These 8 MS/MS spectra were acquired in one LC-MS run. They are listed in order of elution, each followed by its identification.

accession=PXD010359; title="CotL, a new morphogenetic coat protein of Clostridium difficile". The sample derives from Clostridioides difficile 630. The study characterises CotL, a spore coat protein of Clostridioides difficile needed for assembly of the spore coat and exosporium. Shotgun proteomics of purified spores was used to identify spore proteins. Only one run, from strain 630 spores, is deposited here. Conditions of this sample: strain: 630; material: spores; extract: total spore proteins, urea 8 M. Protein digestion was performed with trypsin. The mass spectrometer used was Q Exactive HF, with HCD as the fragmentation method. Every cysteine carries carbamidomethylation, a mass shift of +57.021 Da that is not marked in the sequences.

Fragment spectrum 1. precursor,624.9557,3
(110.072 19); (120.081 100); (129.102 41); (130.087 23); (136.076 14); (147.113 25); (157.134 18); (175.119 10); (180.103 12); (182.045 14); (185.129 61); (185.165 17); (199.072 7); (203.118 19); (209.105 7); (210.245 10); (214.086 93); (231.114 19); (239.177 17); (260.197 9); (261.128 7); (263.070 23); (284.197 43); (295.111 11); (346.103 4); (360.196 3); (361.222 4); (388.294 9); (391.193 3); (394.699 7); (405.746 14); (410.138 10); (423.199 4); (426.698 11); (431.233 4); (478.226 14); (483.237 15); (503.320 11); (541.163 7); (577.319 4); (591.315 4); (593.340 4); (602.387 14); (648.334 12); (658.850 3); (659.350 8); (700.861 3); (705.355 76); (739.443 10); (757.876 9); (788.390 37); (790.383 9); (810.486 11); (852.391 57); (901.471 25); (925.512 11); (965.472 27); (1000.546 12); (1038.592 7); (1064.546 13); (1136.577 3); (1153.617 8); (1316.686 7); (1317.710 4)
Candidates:
#1 FM(ox)DM(ox)YDLDAHVDKIK, 99%
Molecular formula: C82H125N19O27S2 | Precursor mass error: +1.0 ppm | Organism: Clostridioides difficile
Peak assignments:
(110.072 19) immonium H; (120.081 100) immonium F; (129.102 41) y1-H2O; (130.087 23) y1-NH3; (136.076 14) immonium Y; (147.113 25) y1; (157.134 18) unassigned; (175.119 10) unassigned; (180.103 12) unassigned; (182.045 14) unassigned; (185.129 61) unassigned; (185.165 17) unassigned; (199.072 7) unassigned; (203.118 19) unassigned; (209.105 7) unassigned; (210.245 10) unassigned; (214.086 93) unassigned; (231.114 19) b2-CH4SO; (239.177 17) unassigned; (260.197 9) y2; (261.128 7) unassigned; (263.070 23) unassigned; (284.197 43) unassigned; (295.111 11) b2; (346.103 4) unassigned; (360.196 3) unassigned; (361.222 4) y6-H2O++; (388.294 9) y3; (391.193 3) unassigned; (394.699 7) unassigned; (405.746 14) y7++; (410.138 10) b3; (423.199 4) internal DAHV; (426.698 11) unassigned; (431.233 4) unassigned; (478.226 14) unassigned; (483.237 15) unassigned; (503.320 11) y4; (541.163 7) internal DM(ox)YD; (577.319 4) y10++; (591.315 4) unassigned; (593.340 4) unassigned; (602.387 14) y5; (648.334 12) unassigned; (658.850 3) y11++; (659.350 8) unassigned; (700.861 3) unassigned; (705.355 76) unassigned; (739.443 10) y6; (757.876 9) unassigned; (788.390 37) unassigned; (790.383 9) unassigned; (810.486 11) y7; (852.391 57) unassigned; (901.471 25) unassigned; (925.512 11) y8; (965.472 27) unassigned; (1000.546 12) unassigned; (1038.592 7) y9; (1064.546 13) unassigned; (1136.577 3) unassigned; (1153.617 8) y10; (1316.686 7) y11; (1317.710 4) unassigned
Another precursor seems to contribute: IAVIM(ox)GGISSER, charge 2, m/z 624.83; its peaks: y1 175.119, b2 185.129, b3 284.197, y3 391.193, y4 478.226, y6 648.334, y7 705.355, y8 852.391, y9 965.472, y10 1064.546

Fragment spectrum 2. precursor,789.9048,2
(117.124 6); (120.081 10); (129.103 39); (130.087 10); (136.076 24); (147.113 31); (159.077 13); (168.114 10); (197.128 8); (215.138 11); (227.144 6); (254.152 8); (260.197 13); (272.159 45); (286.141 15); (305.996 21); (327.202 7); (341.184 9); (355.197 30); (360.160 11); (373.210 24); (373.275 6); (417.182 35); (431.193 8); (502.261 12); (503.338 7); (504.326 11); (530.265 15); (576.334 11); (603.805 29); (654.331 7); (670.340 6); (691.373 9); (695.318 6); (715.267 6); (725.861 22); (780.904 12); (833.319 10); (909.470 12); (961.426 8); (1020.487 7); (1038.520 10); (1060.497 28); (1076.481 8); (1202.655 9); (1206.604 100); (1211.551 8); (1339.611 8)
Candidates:
#1 TGLTPAEFADSDKVK, 99%
Molecular formula: C69H111N17O25 | Precursor mass error: +0.9 ppm | Organism: Clostridioides difficile
Peak assignments:
(117.124 6) unassigned; (120.081 10) immonium F; (129.103 39) y1-H2O; (130.087 10) y1-NH3; (136.076 24) unassigned; (147.113 31) y1; (159.077 13) b2; (168.114 10) unassigned; (197.128 8) internal LT-H2O; (215.138 11) internal LT; (227.144 6) unassigned; (254.152 8) b3-H2O; (260.197 13) unassigned; (272.159 45) b3; (286.141 15) unassigned; (305.996 21) unassigned; (327.202 7) unassigned; (341.184 9) unassigned; (355.197 30) b4-H2O; (360.160 11) unassigned; (373.210 24) b4; (373.275 6) unassigned; (417.182 35) unassigned; (431.193 8) unassigned; (502.261 12) unassigned; (503.338 7) unassigned; (504.326 11) unassigned; (530.265 15) unassigned; (576.334 11) y5; (603.805 29) y11++; (654.331 7) y12++; (670.340 6) b7; (691.373 9) y6; (695.318 6) unassigned; (715.267 6) unassigned; (725.861 22) unassigned; (780.904 12) precursor-H2O++; (833.319 10) unassigned; (909.470 12) y8; (961.426 8) unassigned; (1020.487 7) y9-H2O; (1038.520 10) y9; (1060.497 28) unassigned; (1076.481 8) unassigned; (1202.655 9) unassigned; (1206.604 100) y11; (1211.551 8) unassigned; (1339.611 8) unassigned

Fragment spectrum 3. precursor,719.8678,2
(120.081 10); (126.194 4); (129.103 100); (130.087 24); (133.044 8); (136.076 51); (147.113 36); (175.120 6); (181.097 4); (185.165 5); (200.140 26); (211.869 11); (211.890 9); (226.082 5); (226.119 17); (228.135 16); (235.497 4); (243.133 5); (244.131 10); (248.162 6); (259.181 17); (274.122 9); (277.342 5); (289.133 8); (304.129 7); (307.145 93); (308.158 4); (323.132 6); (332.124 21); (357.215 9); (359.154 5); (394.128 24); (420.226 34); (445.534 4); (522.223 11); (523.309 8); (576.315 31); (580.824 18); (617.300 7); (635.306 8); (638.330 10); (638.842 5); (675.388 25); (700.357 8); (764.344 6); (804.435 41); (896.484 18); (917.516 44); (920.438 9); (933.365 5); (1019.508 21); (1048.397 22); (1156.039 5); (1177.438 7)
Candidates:
#1 YDDKIEVGVICK, 99%
Molecular formula: C63H103N15O21S | Precursor mass error: +2.6 ppm | Organism: Clostridioides difficile
Peak assignments:
(120.081 10) unassigned; (126.194 4) unassigned; (129.103 100) y1-H2O; (130.087 24) y1-NH3; (133.044 8) immonium C(cam); (136.076 51) immonium Y; (147.113 36) y1; (175.120 6) unassigned; (181.097 4) unassigned; (185.165 5) unassigned; (200.140 26) unassigned; (211.869 11) unassigned; (211.890 9) unassigned; (226.082 5) unassigned; (226.119 17) unassigned; (228.135 16) unassigned; (235.497 4) unassigned; (243.133 5) internal IE; (244.131 10) internal DK; (248.162 6) unassigned; (259.181 17) unassigned; (274.122 9) internal IC; (277.342 5) unassigned; (289.133 8) y2-H2O; (304.129 7) unassigned; (307.145 93) y2; (308.158 4) unassigned; (323.132 6) unassigned; (332.124 21) unassigned; (357.215 9) internal DKI; (359.154 5) internal DDK; (394.128 24) b3; (420.226 34) y3; (445.534 4) unassigned; (522.223 11) b4; (523.309 8) y9++; (576.315 31) y5; (580.824 18) y10++; (617.300 7) b5-H2O; (635.306 8) b5; (638.330 10) y11++; (638.842 5) unassigned; (675.388 25) y6; (700.357 8) unassigned; (764.344 6) b6; (804.435 41) y7; (896.484 18) unassigned; (917.516 44) y8; (920.438 9) b8; (933.365 5) unassigned; (1019.508 21) b9; (1048.397 22) unassigned; (1156.039 5) unassigned; (1177.438 7) unassigned

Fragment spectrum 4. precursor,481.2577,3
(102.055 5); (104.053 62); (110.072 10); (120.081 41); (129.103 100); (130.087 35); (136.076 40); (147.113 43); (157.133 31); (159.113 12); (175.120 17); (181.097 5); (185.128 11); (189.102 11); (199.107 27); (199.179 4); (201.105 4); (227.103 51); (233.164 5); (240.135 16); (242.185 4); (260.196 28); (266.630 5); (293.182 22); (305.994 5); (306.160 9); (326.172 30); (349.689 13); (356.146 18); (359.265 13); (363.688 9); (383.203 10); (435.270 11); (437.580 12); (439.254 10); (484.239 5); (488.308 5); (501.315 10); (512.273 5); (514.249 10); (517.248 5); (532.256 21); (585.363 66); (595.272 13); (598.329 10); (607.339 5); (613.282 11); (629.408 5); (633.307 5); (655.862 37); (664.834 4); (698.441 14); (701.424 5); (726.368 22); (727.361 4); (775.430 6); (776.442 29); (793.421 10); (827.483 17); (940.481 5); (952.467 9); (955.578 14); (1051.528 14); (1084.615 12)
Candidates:
#1 MPEEKELPEVIK, 99%
Molecular formula: C64H108N14O21S | Precursor mass error: -1.5 ppm | Organism: Clostridioides difficile
Peak assignments:
(102.055 5) immonium E; (104.053 62) immonium M; (110.072 10) unassigned; (120.081 41) unassigned; (129.103 100) y1-H2O; (130.087 35) y1-NH3; (136.076 40) unassigned; (147.113 43) y1; (157.133 31) unassigned; (159.113 12) unassigned; (175.120 17) unassigned; (181.097 5) unassigned; (185.128 11) unassigned; (189.102 11) unassigned; (199.107 27) unassigned; (199.179 4) unassigned; (201.105 4) a2; (227.103 51) unassigned; (233.164 5) unassigned; (240.135 16) unassigned; (242.185 4) y2-H2O; (260.196 28) y2; (266.630 5) unassigned; (293.182 22) y5++; (305.994 5) unassigned; (306.160 9) unassigned; (326.172 30) internal PEV; (349.689 13) unassigned; (356.146 18) internal PEE; (359.265 13) y3; (363.688 9) unassigned; (383.203 10) unassigned; (435.270 11) unassigned; (437.580 12) y11+++; (439.254 10) internal LPEV; (484.239 5) internal PEEK; (488.308 5) y4; (501.315 10) unassigned; (512.273 5) unassigned; (514.249 10) unassigned; (517.248 5) unassigned; (532.256 21) unassigned; (585.363 66) y5; (595.272 13) unassigned; (598.329 10) y10-H2O++; (607.339 5) y10++; (613.282 11) internal PEEKE; (629.408 5) unassigned; (633.307 5) unassigned; (655.862 37) y11++; (664.834 4) unassigned; (698.441 14) y6; (701.424 5) unassigned; (726.368 22) internal PEEKEL; (727.361 4) unassigned; (775.430 6) unassigned; (776.442 29) unassigned; (793.421 10) unassigned; (827.483 17) y7; (940.481 5) unassigned; (952.467 9) unassigned; (955.578 14) y8; (1051.528 14) unassigned; (1084.615 12) y9

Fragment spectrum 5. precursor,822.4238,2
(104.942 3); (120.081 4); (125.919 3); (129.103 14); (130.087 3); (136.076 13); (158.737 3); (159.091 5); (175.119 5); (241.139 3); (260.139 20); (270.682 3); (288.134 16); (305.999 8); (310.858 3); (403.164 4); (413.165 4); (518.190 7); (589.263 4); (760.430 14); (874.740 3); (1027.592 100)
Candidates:
#1 TWDDVPGLGGSTVALR, 90%
Molecular formula: C72H114N20O24 | Precursor mass error: +0.9 ppm | Organism: Clostridioides difficile
Peak assignments:
(104.942 3) unassigned; (120.081 4) unassigned; (125.919 3) unassigned; (129.103 14) unassigned; (130.087 3) unassigned; (136.076 13) unassigned; (158.737 3) unassigned; (159.091 5) immonium W; (175.119 5) y1; (241.139 3) unassigned; (260.139 20) a2; (270.682 3) unassigned; (288.134 16) b2; (305.999 8) unassigned; (310.858 3) unassigned; (403.164 4) b3; (413.165 4) unassigned; (518.190 7) b4; (589.263 4) unassigned; (760.430 14) y8; (874.740 3) unassigned; (1027.592 100) y11

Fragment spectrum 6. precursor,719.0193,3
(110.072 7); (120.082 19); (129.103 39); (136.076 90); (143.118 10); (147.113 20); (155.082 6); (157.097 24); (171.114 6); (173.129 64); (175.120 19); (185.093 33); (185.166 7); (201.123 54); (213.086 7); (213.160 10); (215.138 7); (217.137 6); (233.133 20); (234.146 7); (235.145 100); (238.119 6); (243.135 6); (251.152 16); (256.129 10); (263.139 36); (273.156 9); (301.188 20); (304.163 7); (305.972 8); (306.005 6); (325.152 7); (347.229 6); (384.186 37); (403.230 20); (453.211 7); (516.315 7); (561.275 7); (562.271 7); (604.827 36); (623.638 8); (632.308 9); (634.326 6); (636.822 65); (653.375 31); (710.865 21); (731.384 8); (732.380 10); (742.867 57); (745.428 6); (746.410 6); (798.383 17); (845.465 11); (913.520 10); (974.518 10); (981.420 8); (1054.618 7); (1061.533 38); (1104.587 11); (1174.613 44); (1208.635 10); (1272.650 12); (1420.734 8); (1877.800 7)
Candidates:
#1 SLSPSAQPDPDM(ox)FLHIVER, 99%
Molecular formula: C94H147N25O31S | Precursor mass error: -2.5 ppm | Organism: Clostridioides difficile
Peak assignments:
(110.072 7) immonium H; (120.082 19) immonium F; (129.103 39) unassigned; (136.076 90) unassigned; (143.118 10) unassigned; (147.113 20) unassigned; (155.082 6) unassigned; (157.097 24) unassigned; (171.114 6) unassigned; (173.129 64) a2; (175.120 19) y1; (185.093 33) unassigned; (185.166 7) unassigned; (201.123 54) b2; (213.086 7) unassigned; (213.160 10) unassigned; (215.138 7) unassigned; (217.137 6) unassigned; (233.133 20) unassigned; (234.146 7) unassigned; (235.145 100) unassigned; (238.119 6) internal PSA-H2O; (243.135 6) unassigned; (251.152 16) unassigned; (256.129 10) internal PSA; (263.139 36) unassigned; (273.156 9) unassigned; (301.188 20) unassigned; (304.163 7) y2; (305.972 8) unassigned; (306.005 6) unassigned; (325.152 7) unassigned; (347.229 6) unassigned; (384.186 37) internal PSAQ; (403.230 20) y3; (453.211 7) unassigned; (516.315 7) y4; (561.275 7) unassigned; (562.271 7) unassigned; (604.827 36) y10-CH4SO++; (623.638 8) unassigned; (632.308 9) unassigned; (634.326 6) unassigned; (636.822 65) y10++; (653.375 31) y5; (710.865 21) y12-CH4SO++; (731.384 8) unassigned; (732.380 10) unassigned; (742.867 57) y12++; (745.428 6) unassigned; (746.410 6) unassigned; (798.383 17) y13-NH3++; (845.465 11) unassigned; (913.520 10) y7; (974.518 10) unassigned; (981.420 8) unassigned; (1054.618 7) unassigned; (1061.533 38) unassigned; (1104.587 11) unassigned; (1174.613 44) unassigned; (1208.635 10) unassigned; (1272.650 12) y10; (1420.734 8) y12-CH4SO; (1877.800 7) unassigned

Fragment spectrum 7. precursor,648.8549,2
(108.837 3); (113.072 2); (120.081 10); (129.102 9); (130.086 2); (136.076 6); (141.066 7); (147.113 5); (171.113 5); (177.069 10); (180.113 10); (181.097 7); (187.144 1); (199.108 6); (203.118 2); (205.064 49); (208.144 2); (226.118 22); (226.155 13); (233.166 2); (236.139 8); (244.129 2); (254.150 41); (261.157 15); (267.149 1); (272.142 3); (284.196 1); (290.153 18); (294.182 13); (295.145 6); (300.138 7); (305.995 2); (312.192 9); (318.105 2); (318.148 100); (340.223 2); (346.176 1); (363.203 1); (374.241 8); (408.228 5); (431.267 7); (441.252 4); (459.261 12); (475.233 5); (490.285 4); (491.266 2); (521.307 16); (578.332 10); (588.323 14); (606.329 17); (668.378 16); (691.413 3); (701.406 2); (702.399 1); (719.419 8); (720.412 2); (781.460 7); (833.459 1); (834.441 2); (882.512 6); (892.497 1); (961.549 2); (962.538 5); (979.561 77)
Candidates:
#1 M(ox)GIPTIFFINK, 99%
Molecular formula: C62H97N13O15S | Precursor mass error: +0.4 ppm | Organism: Clostridioides difficile
Peak assignments:
(108.837 3) unassigned; (113.072 2) unassigned; (120.081 10) immonium F; (129.102 9) y1-H2O; (130.086 2) y1-NH3; (136.076 6) unassigned; (141.066 7) b2-CH4SO; (147.113 5) y1; (171.113 5) internal GI; (177.069 10) a2; (180.113 10) unassigned; (181.097 7) internal PT-H2O; (187.144 1) unassigned; (199.108 6) internal PT; (203.118 2) unassigned; (205.064 49) b2; (208.144 2) unassigned; (226.118 22) unassigned; (226.155 13) unassigned; (233.166 2) unassigned; (236.139 8) unassigned; (244.129 2) y2-NH3; (254.150 41) b3-CH4SO; (261.157 15) y2; (267.149 1) internal FF-CO; (272.142 3) unassigned; (284.196 1) unassigned; (290.153 18) a3; (294.182 13) internal IPT-H2O; (295.145 6) internal FF; (300.138 7) b3-H2O; (305.995 2) unassigned; (312.192 9) internal IPT; (318.105 2) unassigned; (318.148 100) b3; (340.223 2) unassigned; (346.176 1) unassigned; (363.203 1) unassigned; (374.241 8) y3; (408.228 5) internal IFF; (431.267 7) unassigned; (441.252 4) unassigned; (459.261 12) internal PTIF; (475.233 5) unassigned; (490.285 4) y8++; (491.266 2) unassigned; (521.307 16) y4; (578.332 10) unassigned; (588.323 14) unassigned; (606.329 17) internal PTIFF; (668.378 16) y5; (691.413 3) unassigned; (701.406 2) unassigned; (702.399 1) unassigned; (719.419 8) internal PTIFFI; (720.412 2) unassigned; (781.460 7) y6; (833.459 1) unassigned; (834.441 2) unassigned; (882.512 6) y7; (892.497 1) unassigned; (961.549 2) y8-H2O; (962.538 5) y8-NH3; (979.561 77) y8

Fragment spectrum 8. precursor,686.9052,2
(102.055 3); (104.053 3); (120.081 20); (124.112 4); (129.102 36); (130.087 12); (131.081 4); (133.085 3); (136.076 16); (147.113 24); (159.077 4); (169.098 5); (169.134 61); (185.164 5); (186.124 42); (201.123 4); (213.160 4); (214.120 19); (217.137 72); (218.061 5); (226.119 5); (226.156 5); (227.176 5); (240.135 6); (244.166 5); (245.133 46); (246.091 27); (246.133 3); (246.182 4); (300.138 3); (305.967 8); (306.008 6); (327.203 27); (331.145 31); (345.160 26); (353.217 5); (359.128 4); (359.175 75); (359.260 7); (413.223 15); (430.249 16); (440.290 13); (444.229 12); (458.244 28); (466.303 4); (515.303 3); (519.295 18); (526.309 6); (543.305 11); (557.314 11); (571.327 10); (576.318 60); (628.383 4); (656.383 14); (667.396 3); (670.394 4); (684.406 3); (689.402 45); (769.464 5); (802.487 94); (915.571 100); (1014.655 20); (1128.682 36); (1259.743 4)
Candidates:
#1 IMNVILLGCLVK, 99%
Molecular formula: C62H113N15O15S2 | Precursor mass error: -1.7 ppm | Organism: Clostridioides difficile
Peak assignments:
(102.055 3) unassigned; (104.053 3) immonium M; (120.081 20) unassigned; (124.112 4) unassigned; (129.102 36) y1-H2O; (130.087 12) y1-NH3; (131.081 4) unassigned; (133.085 3) unassigned; (136.076 16) unassigned; (147.113 24) y1; (159.077 4) unassigned; (169.098 5) unassigned; (169.134 61) unassigned; (185.164 5) internal VI-CO; (186.124 42) internal NV-CO; (201.123 4) unassigned; (213.160 4) internal VI; (214.120 19) internal NV; (217.137 72) a2; (218.061 5) internal GC; (226.119 5) unassigned; (226.156 5) unassigned; (227.176 5) internal IL; (240.135 6) unassigned; (244.166 5) unassigned; (245.133 46) b2; (246.091 27) internal MN; (246.133 3) unassigned; (246.182 4) y2; (300.138 3) unassigned; (305.967 8) unassigned; (306.008 6) unassigned; (327.203 27) internal NVI; (331.145 31) internal LGC; (345.160 26) internal MNV; (353.217 5) unassigned; (359.128 4) unassigned; (359.175 75) b3; (359.260 7) unassigned; (413.223 15) unassigned; (430.249 16) a4; (440.290 13) internal NVIL; (444.229 12) internal LLGC; (458.244 28) b4; (466.303 4) unassigned; (515.303 3) unassigned; (519.295 18) y4; (526.309 6) unassigned; (543.305 11) unassigned; (557.314 11) unassigned; (571.327 10) b5; (576.318 60) y5; (628.383 4) unassigned; (656.383 14) unassigned; (667.396 3) unassigned; (670.394 4) unassigned; (684.406 3) b6; (689.402 45) y6; (769.464 5) unassigned; (802.487 94) y7; (915.571 100) y8; (1014.655 20) unassigned; (1128.682 36) y10; (1259.743 4) unassigned